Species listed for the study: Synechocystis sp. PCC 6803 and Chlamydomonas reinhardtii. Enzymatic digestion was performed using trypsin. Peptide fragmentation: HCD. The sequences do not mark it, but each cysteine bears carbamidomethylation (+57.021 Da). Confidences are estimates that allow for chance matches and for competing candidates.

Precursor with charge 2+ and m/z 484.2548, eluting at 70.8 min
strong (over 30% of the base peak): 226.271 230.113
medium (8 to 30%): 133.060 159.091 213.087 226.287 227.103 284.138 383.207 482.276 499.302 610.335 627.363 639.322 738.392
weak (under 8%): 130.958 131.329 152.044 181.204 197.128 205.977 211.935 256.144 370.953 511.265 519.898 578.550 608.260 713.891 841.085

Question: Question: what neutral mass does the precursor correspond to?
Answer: The m/z less the proton mass (1.00728), all multiplied by 2, is 966.495 Da.

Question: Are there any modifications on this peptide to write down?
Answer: No, nothing to report.

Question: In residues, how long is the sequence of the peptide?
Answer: Peptide length = 8 residues.

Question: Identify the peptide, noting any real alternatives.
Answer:
  VPWVQQPN 0.99

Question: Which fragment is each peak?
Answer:
- 133.06: y1
- 159.09: imm W
- 197.13: b2
- 213.09: y2-NH3
- 230.11: y2
- 256.14: int. PW-CO
- 284.14: int. PW
- 383.21: b3
- 482.28: b4
- 511.27: int. PWVQ
- 610.34: b5
- 639.32: int. PWVQQ
- 738.39: b6

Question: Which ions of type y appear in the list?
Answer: y1 and y2.

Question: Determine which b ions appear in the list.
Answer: b2, b3, b4, b5 and b6.